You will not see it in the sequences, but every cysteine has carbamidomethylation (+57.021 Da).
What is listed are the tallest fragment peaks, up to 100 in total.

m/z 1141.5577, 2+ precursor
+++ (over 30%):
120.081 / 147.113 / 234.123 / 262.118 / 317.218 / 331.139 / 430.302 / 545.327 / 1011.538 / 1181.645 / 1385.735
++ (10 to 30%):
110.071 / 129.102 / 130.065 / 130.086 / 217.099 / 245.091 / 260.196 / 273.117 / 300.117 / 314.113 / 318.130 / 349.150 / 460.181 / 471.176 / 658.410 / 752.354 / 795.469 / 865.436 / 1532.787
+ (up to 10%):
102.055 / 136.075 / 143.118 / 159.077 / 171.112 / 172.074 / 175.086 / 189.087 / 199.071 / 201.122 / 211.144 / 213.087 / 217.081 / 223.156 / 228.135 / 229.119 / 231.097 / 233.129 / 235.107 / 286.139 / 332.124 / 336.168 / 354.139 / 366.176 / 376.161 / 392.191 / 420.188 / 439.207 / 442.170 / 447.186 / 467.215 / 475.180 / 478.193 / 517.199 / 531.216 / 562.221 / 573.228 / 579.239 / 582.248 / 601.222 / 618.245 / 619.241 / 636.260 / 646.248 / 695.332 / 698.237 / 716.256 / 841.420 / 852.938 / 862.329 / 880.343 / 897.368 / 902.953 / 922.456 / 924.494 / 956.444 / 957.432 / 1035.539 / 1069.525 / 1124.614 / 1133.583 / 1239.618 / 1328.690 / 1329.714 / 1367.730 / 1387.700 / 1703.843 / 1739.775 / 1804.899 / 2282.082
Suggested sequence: NFSETGNFGFGISEHIDLGIK [99%]
Modified residues: none
Chemical formula: C103H152N26O33
Matched intensity: 80%
Bonds covered: 17 of 20
Source protein: Ribosomal 60S subunit protein L11B (DASC09_010790, A0AAV5QGG4)
Location: 113-133
Assignments:
  102.06 immonium E
  110.07 immonium H
  120.08 immonium F
  129.10 y1-H2O
  130.09 y1-NH3
  143.12 internal GI-CO
  147.11 y1
  159.08 internal TG
  171.11 internal GI
  189.09 internal SE-CO
  199.07 internal SE-H2O
  201.12 internal IS
  213.09 internal ET-H2O
  217.08 internal SE
  229.12 internal ID
  231.10 internal ET
  234.12 a2
  235.11 internal FS
  245.09 b2-NH3
  260.20 y2
  262.12 b2
  273.12 internal TGN
  286.14 internal DLG
  300.12 internal SET-H2O
  317.22 y3
  318.13 internal SET
  331.14 b3-H2O
  332.12 b3-NH3
  349.15 b3
  354.14 internal SEH
  366.18 internal HID
  376.16 internal GNFG
  420.19 internal TGNF
  430.30 y4
  460.18 b4-H2O
  478.19 b4
  545.33 y5
  562.22 b5-NH3
  579.24 b5
  618.25 b6-H2O
  619.24 b6-NH3
  636.26 b6
  658.41 y6
  795.47 y7
  880.34 b8-NH3
  897.37 b8
  902.95 y17 2+
  1011.54 y9
  1124.61 y10
  1181.65 y11
  1367.73 y13-H2O
  1385.74 y13
  1532.79 y14
  1703.84 y16
  1804.90 y17

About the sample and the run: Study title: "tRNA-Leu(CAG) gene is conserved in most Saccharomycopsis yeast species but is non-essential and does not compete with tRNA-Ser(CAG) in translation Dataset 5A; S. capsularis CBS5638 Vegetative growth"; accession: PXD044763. The biological material was derived from Saccharomycopsis capsularis. Cells scraped from YPD agar; Preomics iST lysis, LysC/trypsin digestion, with or without iST column fractionation; C18 nanoLC (60 or 180 min gradient) on Q Exactive, data-dependent top-12 HCD. Conditions of this sample: strain: CBS5638; material: cells; time: 3 days (vegetative growth); medium: YPD agar. Protease for the digest: trypsin. The mass spectrometer used for acquisition was Q Exactive. Fragments with a clear isotope pattern were recalculated as singly charged ions.